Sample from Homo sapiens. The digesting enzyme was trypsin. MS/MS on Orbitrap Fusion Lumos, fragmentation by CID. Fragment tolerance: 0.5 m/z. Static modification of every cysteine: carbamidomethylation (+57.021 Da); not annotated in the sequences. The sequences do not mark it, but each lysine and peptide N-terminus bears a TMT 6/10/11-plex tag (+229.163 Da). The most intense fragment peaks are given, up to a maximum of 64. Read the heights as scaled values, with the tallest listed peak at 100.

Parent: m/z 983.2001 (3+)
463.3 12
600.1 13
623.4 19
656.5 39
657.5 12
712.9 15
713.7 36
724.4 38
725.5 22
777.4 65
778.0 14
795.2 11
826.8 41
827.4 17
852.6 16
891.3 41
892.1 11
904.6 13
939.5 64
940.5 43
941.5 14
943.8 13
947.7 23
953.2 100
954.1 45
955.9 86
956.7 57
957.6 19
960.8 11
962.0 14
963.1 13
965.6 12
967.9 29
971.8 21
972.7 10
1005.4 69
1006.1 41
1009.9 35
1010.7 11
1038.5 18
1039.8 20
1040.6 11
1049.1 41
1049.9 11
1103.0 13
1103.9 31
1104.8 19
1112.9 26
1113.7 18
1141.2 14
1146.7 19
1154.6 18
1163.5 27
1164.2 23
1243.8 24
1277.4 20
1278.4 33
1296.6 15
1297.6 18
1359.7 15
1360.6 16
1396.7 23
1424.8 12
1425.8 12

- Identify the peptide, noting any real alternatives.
    TRLENQNLLIQVEEVSQTCSK 99%

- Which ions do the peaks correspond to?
  463.3 = y2, 623.4 = y3, 724.4 = y4, 852.6 = y5, 939.5 = y6, 1038.5 = y7, 1296.6 = y9, 600.1 = b8++, 656.5 = b9++, 1424.8 = b10, 712.9 = b10++, 777.4 = b11++, 826.8 = b12++, 891.3 = b13++, 955.9 = b14++, 1005.4 = b15++, 1112.9 = b17++, 1163.5 = b18++, 1039.8 = b16-H2O++, 725.5 = y4 iso1, 940.5 = y6 iso1, 1425.8 = b10 iso1

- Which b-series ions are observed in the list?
  b8, b9, b10, b11, b12, b13, b14, b15, b17 and b18.

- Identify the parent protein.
  GRIP and coiled-coil domain-containing protein 2 (GCC2, Q8IWJ2), residues 871 to 891.